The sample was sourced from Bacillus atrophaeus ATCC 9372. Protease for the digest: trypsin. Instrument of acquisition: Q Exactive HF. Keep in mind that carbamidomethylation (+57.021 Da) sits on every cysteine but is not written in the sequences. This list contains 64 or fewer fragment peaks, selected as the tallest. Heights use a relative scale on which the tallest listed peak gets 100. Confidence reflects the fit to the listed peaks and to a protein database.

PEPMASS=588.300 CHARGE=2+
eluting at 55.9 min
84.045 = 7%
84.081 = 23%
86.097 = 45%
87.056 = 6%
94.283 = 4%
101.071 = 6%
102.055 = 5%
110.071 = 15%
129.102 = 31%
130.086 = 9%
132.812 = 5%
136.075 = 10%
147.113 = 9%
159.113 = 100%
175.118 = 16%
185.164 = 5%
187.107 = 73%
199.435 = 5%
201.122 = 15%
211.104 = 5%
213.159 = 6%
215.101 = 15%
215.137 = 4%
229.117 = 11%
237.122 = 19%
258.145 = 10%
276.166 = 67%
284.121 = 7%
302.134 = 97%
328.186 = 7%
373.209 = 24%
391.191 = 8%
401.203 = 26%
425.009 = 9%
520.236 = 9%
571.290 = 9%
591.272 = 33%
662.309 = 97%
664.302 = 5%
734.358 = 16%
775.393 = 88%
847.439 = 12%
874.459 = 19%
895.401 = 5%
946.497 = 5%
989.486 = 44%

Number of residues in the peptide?
The peptide has 11 residues.

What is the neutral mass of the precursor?
A neutral mass of 1174.585 Da follows from (m/z − 1.00728) × 2.

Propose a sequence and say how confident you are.
SVDVIAAEDTR, 0.99

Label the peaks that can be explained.
84.045 imm(E-H2O), 86.097 imm(L/I), 102.055 imm(E), 159.113 a_2, 175.118 y_1, 185.164 int. VI-CO, 187.107 b_2, 213.159 int. VI, 215.101 int. VD, 276.166 y_2, 284.121 b_3-H2O, 302.134 b_3, 328.186 int. DVI, 373.209 a_4, 391.191 y_3, 401.203 b_4, 520.236 y_4, 591.272 y_5, 662.309 y_6, 775.393 y_7, 874.459 y_8, 989.486 y_9

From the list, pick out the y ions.
y1, y2, y3, y4, y5, y6, y7, y8 and y9.

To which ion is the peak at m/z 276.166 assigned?
The signal at m/z 276.166 corresponds to y_2, namely the last 2 residues (TR), charge 1+.

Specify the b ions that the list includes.
b2, b3 and b4.

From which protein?
Ribosomal RNA small subunit methyltransferase I (rsmI, A0ABM5M381), residues 35 to 45.